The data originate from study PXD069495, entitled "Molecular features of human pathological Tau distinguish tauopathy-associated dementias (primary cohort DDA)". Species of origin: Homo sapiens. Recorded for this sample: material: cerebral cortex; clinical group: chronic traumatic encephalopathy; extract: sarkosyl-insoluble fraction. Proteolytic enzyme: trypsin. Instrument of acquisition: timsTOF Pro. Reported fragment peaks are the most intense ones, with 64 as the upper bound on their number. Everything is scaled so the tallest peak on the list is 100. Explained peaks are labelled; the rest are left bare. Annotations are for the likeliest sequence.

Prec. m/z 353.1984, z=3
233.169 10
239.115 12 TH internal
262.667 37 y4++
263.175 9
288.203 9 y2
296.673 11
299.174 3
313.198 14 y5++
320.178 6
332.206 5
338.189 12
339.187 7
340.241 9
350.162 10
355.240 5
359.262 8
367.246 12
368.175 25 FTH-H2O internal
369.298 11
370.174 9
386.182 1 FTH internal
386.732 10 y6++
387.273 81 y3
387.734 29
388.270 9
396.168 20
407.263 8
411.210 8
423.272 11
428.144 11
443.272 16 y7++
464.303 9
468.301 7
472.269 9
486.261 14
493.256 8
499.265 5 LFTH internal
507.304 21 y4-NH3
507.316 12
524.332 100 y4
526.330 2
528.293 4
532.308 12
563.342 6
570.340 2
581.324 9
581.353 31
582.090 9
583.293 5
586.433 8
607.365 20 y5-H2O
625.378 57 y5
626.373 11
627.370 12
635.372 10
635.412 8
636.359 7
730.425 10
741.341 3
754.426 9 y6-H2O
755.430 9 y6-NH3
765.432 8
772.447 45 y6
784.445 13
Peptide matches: {"DGLFTHVLR": "99%"}
Formula: C48H76N14O13; Explained intensity: 51%; Backbone bonds with an ion: 6 of 8; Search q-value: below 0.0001; From protein: Cytoplasmic dynein 1 heavy chain 1 (DYNC1H1, Q14204); Organism: Homo sapiens; Measured neutral mass: 1056.573 Da; Order not fixed by the main ion series: D1-G2, L8-R9